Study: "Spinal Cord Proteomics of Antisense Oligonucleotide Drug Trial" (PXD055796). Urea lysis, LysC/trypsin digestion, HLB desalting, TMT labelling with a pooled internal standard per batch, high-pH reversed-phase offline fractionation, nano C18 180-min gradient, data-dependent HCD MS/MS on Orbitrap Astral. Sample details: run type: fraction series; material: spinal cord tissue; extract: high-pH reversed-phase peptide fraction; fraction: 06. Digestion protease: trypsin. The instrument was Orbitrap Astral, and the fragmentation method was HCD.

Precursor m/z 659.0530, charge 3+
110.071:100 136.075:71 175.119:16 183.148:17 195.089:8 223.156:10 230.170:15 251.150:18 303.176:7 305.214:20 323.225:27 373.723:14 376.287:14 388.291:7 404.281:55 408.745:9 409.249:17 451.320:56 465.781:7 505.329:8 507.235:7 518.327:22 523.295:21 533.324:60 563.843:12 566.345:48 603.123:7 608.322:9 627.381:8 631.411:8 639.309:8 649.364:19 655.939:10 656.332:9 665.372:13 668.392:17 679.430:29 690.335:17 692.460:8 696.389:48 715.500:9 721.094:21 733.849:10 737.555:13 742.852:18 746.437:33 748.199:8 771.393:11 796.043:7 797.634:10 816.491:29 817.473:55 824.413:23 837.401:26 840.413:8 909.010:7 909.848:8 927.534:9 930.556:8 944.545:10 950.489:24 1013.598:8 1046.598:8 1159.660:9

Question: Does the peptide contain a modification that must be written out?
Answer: Yes, the peptide bears a TMTpro tag on the N-terminus and a TMTpro tag on K12.

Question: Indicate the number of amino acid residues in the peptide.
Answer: 12 residues long.

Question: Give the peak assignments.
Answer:
- 110.071: immonium H
- 223.156: int(HL-CO)
- 251.150: int(HL)
- 305.214: intact tag
- 376.287: a1
- 404.281: b1
- 408.745: y4²⁺
- 451.320: y1
- 518.327: b2
- 523.295: y6²⁺
- 566.345: y2
- 631.411: b3
- 679.430: y3
- 746.437: b4
- 816.491: y4
- 817.473: b5
- 927.534: y5-NH3
- 930.556: b6
- 944.545: y5
- 1013.598: b7-H2O
- 1159.660: b8

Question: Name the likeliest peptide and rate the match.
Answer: (tmtpro)-VNLDALTQHLDK(tmtpro)
Posterior probability: 0.99